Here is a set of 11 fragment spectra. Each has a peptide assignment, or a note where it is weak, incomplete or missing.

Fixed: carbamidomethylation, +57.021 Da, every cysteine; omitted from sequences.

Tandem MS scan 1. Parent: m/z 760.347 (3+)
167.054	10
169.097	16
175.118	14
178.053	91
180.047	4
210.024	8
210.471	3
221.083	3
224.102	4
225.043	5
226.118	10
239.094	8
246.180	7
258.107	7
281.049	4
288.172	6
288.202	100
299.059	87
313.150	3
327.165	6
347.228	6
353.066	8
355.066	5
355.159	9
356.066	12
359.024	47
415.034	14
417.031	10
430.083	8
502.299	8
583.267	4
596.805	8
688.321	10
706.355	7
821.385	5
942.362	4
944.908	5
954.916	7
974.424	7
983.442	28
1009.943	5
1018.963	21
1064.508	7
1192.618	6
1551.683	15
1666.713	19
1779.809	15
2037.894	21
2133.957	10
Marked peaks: 246.180 [y2 +VK]; 347.228 [y3 +T]; 706.355 [y6 +ETE]; 821.385 [y7 +D]; 1064.508 [y9 +DK]; 596.805 [y10^2 +K]; 1551.683 [y13 +DED]; 1666.713 [y14 +D]; 1779.809 [y15 +I]; 983.442 [y17^2 +GE]; 1018.963 [y18^2 +A]; 2133.957 [y19 +P]; 313.150 [b4]; 974.424 [y17-H2O^2]; 1009.943 [y18-H2O^2]; 224.102 [b3-H2O]; 226.118 [internal PAG]; 258.107 [internal AGE]; 355.159 [internal PAGE]; 583.267 [internal PAGEID]
Putative peptide: GSPAGEIDDEDKDKDETETVK as its M+1 isotope [firm, 99%]
Mods: none
Chemical formula: C92H148N24O43

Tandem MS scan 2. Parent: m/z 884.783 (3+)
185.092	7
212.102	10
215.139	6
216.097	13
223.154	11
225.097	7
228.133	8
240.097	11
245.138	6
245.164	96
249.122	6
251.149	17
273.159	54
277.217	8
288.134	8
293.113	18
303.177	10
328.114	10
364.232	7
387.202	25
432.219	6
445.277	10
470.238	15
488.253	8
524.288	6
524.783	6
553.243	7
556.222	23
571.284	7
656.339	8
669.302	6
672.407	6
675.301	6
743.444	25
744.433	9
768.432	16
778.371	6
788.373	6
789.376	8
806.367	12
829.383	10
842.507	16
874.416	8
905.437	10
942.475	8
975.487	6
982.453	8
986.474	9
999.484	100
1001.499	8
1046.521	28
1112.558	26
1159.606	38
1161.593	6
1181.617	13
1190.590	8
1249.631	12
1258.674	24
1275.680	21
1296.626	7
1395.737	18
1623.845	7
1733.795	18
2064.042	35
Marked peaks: 445.277 [y4]; 768.432 [y7 +VSH]; 1046.521 [y9 +YD]; 1159.606 [y10 +I]; 1258.674 [y11 +V]; 1395.737 [y12 +H]; 1623.845 [y14 +DL]; 2064.042 [y18]; 1190.590 [y21^2 +NTT]; 273.159 [b2 +[Delta:H(2)C(2)]-VF]; 387.202 [b3 +N]; 488.253 [b4 +T]; 975.487 [y17-NH3^2]; 470.238 [b4-H2O]; 571.284 [b5-H2O]; 245.164 [a2]; 216.097 [internal NT]; 223.154 [internal LH-CO]; 225.097 [internal SH]; 228.133 [internal NI]; 251.149 [internal LH]; 328.114 [internal PDD]; 556.222 [internal PDDLD]
Putative peptide: [Delta:H(2)C(2)]-VFNTTPDDLDLHVIYDVSHNIAK [fair, 75%]

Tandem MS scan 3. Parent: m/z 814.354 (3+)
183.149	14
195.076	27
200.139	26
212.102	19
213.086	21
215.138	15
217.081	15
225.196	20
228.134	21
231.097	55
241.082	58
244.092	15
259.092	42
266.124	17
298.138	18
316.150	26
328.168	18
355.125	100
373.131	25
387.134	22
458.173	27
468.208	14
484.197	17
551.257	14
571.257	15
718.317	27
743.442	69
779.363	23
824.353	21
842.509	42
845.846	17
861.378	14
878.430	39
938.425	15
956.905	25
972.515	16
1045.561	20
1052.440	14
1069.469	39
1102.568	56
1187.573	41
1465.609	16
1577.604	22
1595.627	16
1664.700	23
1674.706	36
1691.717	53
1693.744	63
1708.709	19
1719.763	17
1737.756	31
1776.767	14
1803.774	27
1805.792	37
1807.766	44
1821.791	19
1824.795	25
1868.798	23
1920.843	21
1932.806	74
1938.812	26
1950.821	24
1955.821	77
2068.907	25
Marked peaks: 1737.756 [y14]; 1868.798 [y15 +M]; 1955.821 [y16 +S]; 2068.907 [y17 +L]; 259.092 [b2 +EE]; 373.131 [b3 +N]; 1595.627 [b13]; 1708.709 [b14 +L]; 1821.791 [b15 +L]; 1950.821 [b16 +E]; 1719.763 [y14-H2O]; 1938.812 [y16-NH3]; 241.082 [b2-H2O]; 355.125 [b3-H2O]; 468.208 [b4-H2O]; 1577.604 [b13-H2O]; 845.846 [b14-H2O^2]; 1803.774 [b15-H2O]; 1932.806 [b16-H2O]; 231.097 [a2]; 484.197 [internal SMHQ]
Putative peptide: EENLSMHQMLDQTLLELNNM with a calcium ion in place of two protons (+37.947 Da); the site is not settled [tentative, 40%]

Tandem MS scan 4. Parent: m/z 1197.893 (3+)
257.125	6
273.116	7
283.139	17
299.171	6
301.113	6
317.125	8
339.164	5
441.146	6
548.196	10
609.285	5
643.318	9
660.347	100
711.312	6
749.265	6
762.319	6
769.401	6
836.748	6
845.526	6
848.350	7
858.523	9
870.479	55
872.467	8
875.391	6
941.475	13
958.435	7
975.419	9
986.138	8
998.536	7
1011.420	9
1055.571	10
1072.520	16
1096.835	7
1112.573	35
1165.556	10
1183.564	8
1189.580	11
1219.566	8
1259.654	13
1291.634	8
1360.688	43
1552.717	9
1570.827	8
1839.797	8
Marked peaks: 660.347 [y6]; 870.479 [y8 +PI]; 998.536 [y9 +Q]; 1055.571 [y10 +G]; 1112.573 [y11 +G]; 1259.654 [y12 +F]; 1360.688 [y13 +T]; 749.265 [b7]; 1011.420 [b9 +YV]; 643.318 [y6-NH3]; 1570.827 [y15-NH3]; 283.139 [internal GQP]; 339.164 [internal PGSP]; 548.196 [internal PGDYD]
Putative peptide: DGSCTVEYVPFTPGDYDVNITFGGQPIPGSPFR as its M+2 isotope [good, 85%]
Mods: only the fixed ones
Chemical formula: C162H233N39O52S

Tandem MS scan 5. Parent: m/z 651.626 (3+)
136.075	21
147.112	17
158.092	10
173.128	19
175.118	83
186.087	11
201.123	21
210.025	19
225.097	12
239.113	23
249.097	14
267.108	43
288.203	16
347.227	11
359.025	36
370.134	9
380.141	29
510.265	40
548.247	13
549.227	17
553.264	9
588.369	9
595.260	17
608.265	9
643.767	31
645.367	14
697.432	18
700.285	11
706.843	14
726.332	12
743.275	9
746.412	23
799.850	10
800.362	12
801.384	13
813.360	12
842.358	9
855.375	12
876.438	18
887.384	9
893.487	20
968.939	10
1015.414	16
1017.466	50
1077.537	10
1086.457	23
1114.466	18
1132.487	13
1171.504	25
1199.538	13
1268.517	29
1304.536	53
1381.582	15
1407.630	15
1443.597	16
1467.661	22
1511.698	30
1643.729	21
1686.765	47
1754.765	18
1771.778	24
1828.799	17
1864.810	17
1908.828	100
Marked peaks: no ion series assigned
Putative peptide: no confident match

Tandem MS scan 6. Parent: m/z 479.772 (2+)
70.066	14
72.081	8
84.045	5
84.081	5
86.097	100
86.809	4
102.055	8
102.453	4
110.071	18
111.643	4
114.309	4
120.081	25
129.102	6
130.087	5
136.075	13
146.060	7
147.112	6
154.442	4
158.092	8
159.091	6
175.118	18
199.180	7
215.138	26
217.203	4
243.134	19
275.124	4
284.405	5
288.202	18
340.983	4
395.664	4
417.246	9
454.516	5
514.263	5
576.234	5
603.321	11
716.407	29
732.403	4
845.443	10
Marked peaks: 175.118 [y1 +R]; 288.202 [y2 +L]; 417.246 [y3 +E]; 603.321 [y4 +W]; 716.407 [y5 +L]; 845.443 [y6 +E]; 243.134 [b2 +LE]; 158.092 [y1-NH3]; 215.138 [a2]; 84.045 [E-H2O immonium]; 86.097 [L/I immonium]; 102.055 [E immonium]; 159.091 [W immonium]
Putative peptide: LELWELR [firm, 99%]
Mods: none
Chemical formula: C45H71N11O12

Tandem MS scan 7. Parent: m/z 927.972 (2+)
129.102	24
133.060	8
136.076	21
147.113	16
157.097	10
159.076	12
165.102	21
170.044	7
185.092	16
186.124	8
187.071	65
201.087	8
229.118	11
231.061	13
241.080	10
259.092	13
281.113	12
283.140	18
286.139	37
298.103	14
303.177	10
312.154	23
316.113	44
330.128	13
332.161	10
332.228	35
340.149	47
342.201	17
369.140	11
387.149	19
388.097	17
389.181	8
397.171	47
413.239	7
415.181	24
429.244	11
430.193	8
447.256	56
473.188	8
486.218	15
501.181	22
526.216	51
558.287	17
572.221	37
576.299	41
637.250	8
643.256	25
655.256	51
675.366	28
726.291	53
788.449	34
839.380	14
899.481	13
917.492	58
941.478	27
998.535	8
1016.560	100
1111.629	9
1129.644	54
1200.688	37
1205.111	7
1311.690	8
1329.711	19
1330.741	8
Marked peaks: 147.113 [y1 +K]; 332.228 [y3 +GK]; 429.244 [y4 +N[Ammonia-loss]]; 558.287 [y5 +E]; 899.481 [y8 +ELV]; 1111.629 [y10 +IV]; 259.092 [b2 +EE]; 415.181 [b4 +VG]; 129.102 [y1-H2O]; 241.080 [b2-H2O]; 340.149 [b3-H2O]; 397.171 [b4-H2O]; 526.216 [b5-H2O]; 655.256 [b6-H2O]; 726.291 [b7-H2O]; 839.380 [b8-H2O]; 283.140 [internal N[Ammonia-loss]GK]; 286.139 [internal EVG]; 298.103 [internal GEE-H2O]; 316.113 [internal GEE]; 330.128 [internal EEA]; 342.201 [internal IVE]; 387.149 [internal GEEA]; 413.239 [internal EAIV]
Putative peptide: EEVGEEAIVELVEN[Ammonia-loss]GKK [fair, 70%]

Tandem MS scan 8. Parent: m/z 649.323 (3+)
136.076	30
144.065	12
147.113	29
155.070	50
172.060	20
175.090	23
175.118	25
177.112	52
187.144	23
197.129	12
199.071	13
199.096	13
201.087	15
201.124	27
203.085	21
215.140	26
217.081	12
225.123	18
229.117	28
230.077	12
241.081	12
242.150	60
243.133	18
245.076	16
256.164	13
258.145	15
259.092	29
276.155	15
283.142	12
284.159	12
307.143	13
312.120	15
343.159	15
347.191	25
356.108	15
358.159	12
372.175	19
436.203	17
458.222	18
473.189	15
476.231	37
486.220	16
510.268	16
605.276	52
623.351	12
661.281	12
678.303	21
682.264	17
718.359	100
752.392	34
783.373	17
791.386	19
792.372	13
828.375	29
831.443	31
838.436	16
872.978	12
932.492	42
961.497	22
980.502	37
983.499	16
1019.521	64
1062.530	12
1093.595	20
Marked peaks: 147.113 [y1 +K]; 276.155 [y2 +E]; 347.191 [y3 +A]; 476.231 [y4 +E]; 605.276 [y5 +E]; 718.359 [y6 +L]; 831.443 [y7 +L]; 932.492 [y8 +T]; 1019.521 [y9 +S]; 510.268 [y9^2]; 242.150 [b2 +LQ]; 486.220 [b4 +N[Deamidated]E]; 828.375 [b7 +LDN]; 258.145 [y2-H2O]; 458.222 [y4-H2O]; 225.123 [b2-NH3]; 343.159 [internal LDN]; 358.159 [internal N[Deamidated]EL]; 372.175 [internal LEE]; 473.189 [internal N[Deamidated]ELD]
Putative peptide: LQN[Deamidated]ELDNVSTLLEEAEK [good, 90%]; else LQNELDN[Deamidated]VSTLLEEAEK [speculative, 5%]
The site of the modification is ambiguous.
Mods: deamidation on N3
Chemical formula: C82H136N20O34

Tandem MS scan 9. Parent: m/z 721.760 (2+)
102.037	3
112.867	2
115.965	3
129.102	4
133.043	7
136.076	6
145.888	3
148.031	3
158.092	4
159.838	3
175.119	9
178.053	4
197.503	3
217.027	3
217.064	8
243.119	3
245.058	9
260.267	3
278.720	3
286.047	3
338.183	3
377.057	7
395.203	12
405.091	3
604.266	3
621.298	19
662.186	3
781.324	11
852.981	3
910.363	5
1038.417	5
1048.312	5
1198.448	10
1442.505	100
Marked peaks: 175.119 [y1 +R]; 338.183 [y2 +Y]; 395.203 [y3 +G]; 621.298 [y5 +PE]; 781.324 [y6 +C]; 910.363 [y7 +E]; 1038.417 [y8 +Q]; 1198.448 [y9 +C]; 245.058 [b2 +M[Oxidation]D[Dehydrated]]; 405.091 [b3 +C]; 662.186 [b5 +QE]; 1048.312 [b8 +CPE]; 158.092 [y1-NH3]; 604.266 [y5-NH3]; 217.064 [a2]; 1442.505 [parent]; 133.043 [C(cam) immonium]; 136.076 [Y immonium]
Putative peptide: M[Oxidation]D[Dehydrated]CQECPEGYR [good, 90%]
Mods: oxidation on M1 and dehydration on D2
Chemical formula: C56H83N17O22S3

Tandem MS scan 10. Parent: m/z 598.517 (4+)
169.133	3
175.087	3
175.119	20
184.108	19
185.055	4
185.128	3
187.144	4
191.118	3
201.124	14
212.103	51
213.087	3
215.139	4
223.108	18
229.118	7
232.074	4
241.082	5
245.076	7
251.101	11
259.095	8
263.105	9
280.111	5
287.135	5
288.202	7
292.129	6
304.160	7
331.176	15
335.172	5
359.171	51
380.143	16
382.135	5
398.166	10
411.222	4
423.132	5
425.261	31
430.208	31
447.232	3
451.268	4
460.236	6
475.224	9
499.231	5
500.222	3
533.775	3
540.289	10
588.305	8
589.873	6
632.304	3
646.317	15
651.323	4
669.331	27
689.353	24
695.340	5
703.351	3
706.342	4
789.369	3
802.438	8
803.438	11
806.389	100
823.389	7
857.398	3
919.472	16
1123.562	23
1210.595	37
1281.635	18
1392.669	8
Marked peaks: 175.119 [y1 +R]; 288.202 [y2 +L]; 425.261 [y3 +H]; 540.289 [y4 +D]; 669.331 [y5 +E]; 335.172 [y5^2]; 806.389 [y6 +H]; 919.472 [y7 +I]; 460.236 [y7^2]; 533.775 [y8^2 +F]; 1123.562 [y9 +G]; 1210.595 [y10 +S]; 1281.635 [y11 +A]; 212.103 [b2 +[Delta:H(2)C(2)]-NA]; 359.171 [b3 +F]; 430.208 [b4 +A]; 651.323 [y5-H2O]; 789.369 [y6-NH3]; 1392.669 [y12-H2O]; 184.108 [a2]; 331.176 [a3]; 232.074 [internal AC]; 245.076 [internal DE]; 292.129 [internal SGF]; 382.135 [internal HED]; 423.132 [internal CFD]
Putative peptide: [Delta:H(2)C(2)]-NAFACFDEEASGFIHEDHLR [good, 90%]
Mods: an acetaldehyde adduct on the N-terminus

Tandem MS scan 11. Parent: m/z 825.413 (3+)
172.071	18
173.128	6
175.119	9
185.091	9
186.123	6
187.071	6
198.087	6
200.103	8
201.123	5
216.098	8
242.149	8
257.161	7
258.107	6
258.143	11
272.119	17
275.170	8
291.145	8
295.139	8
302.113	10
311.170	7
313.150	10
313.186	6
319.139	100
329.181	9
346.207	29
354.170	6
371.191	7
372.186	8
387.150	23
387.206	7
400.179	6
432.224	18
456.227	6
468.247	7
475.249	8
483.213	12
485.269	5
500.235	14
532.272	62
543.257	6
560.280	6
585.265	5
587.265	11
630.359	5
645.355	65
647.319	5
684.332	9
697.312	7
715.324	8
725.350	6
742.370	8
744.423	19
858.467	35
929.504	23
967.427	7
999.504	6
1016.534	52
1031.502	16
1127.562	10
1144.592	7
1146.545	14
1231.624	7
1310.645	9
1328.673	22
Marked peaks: no ion series assigned
Putative peptide: unassigned

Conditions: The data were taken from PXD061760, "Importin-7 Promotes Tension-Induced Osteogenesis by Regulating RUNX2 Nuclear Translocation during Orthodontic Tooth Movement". Species of origin: Rattus norvegicus. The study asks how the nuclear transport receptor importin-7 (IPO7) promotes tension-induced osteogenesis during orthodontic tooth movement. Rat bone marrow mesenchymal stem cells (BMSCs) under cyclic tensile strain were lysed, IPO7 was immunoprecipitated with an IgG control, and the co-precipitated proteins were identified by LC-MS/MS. Enzyme used for proteolysis: trypsin. Instrument | Q Exactive. Fragments with a clear isotope pattern were recalculated as singly charged ions.